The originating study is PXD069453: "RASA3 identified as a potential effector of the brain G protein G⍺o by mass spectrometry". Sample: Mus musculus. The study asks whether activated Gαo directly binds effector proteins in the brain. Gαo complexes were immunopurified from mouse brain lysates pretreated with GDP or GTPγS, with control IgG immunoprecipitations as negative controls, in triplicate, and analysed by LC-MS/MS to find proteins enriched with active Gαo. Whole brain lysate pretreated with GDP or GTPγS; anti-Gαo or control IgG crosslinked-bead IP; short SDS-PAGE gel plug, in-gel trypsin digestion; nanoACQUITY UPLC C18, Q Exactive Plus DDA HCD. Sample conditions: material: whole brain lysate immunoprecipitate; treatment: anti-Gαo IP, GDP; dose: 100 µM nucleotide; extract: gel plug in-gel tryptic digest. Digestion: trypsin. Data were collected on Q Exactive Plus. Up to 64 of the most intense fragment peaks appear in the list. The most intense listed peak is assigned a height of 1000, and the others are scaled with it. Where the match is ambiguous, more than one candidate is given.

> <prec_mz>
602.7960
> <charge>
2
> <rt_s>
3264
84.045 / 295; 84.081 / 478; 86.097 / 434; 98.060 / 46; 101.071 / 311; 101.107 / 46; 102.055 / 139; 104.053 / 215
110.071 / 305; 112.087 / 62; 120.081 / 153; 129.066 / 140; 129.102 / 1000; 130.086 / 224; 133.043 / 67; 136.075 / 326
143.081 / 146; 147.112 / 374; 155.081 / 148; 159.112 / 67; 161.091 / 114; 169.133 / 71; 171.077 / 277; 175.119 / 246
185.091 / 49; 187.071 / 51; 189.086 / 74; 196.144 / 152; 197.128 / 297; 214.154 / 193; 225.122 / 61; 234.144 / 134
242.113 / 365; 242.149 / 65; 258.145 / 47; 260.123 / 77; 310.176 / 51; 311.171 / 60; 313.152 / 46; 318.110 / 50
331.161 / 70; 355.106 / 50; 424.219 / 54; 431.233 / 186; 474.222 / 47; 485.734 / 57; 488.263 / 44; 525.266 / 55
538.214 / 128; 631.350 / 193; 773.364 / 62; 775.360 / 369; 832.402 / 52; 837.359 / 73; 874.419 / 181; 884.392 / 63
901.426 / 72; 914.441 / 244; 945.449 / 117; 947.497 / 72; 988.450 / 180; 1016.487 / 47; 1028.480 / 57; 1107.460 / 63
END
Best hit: STAAVSYTNYK 0.99
Modified residues: none
Molecular formula: C53H81N13O19
Precursor mass error: +0.2 ppm
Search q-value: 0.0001
Organism: Mus musculus
Observed mass: 1203.577 Da
Order not shown by the fragments: S1-T2, S6-Y7
Identified fragments: 129.102 y_1-H2O; 84.081 imm. K-NH3; 147.112 y_1; 775.360 y_6; 242.113 b_3-H2O; 136.075 imm. Y; 171.077 b_2-H2O; 130.086 y_1-NH3; 874.419 y_7; 945.449 y_8; 161.091 a_2; 260.123 b_3; 189.086 b_2; 331.161 b_4; 242.149 internal AAV; 525.266 y_4; 424.219 y_3; 310.176 y_2; 1016.487 y_9; 258.145 internal AVS; 313.152 b_4-H2O; 101.107 imm. K